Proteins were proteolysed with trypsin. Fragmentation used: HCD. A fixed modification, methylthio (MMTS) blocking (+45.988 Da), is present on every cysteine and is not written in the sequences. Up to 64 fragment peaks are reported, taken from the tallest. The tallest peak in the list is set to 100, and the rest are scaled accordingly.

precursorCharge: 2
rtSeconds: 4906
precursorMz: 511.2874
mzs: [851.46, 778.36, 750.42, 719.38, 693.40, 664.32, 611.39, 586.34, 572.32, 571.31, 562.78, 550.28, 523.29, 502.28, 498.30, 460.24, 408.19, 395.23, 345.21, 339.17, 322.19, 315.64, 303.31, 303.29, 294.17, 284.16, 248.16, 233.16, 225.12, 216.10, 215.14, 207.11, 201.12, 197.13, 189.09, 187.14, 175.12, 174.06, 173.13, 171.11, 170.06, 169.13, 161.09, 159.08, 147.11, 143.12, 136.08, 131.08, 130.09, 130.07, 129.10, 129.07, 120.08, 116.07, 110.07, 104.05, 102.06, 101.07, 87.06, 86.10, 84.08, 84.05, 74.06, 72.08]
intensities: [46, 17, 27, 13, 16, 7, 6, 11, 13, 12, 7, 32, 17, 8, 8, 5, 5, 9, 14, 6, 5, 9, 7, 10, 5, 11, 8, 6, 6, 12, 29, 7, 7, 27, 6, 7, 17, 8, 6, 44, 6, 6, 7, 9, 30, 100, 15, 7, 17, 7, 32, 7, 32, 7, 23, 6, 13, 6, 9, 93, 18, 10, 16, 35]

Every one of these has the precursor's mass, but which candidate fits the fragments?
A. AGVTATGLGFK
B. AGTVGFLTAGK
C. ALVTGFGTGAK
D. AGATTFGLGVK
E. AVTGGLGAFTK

(E)
Matched b and y ions by option: 3 for A, 3 for B, 1 for C, 3 for D and 8 for E.

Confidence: 0.99
Peak identities: 72.08 is V immonium; 74.06 is T immonium; 84.08 is K-NH3 immonium; 86.10 is L/I immonium; 101.07 is GA-CO internal; 120.08 is F immonium; 129.07 is GA internal; 129.10 is y1-H2O; 130.09 is y1-NH3; 131.08 is TG-CO internal; 143.12 is a2; 147.11 is y1; 159.08 is TG internal; 171.11 is b2; 173.13 is VT-CO internal; 201.12 is VT internal; 216.10 is TGG internal; 248.16 is y2; 395.23 is y3; 502.28 is precursor-H2O 2+; 523.29 is y5; 693.40 is y7; 750.42 is y8; 851.46 is y9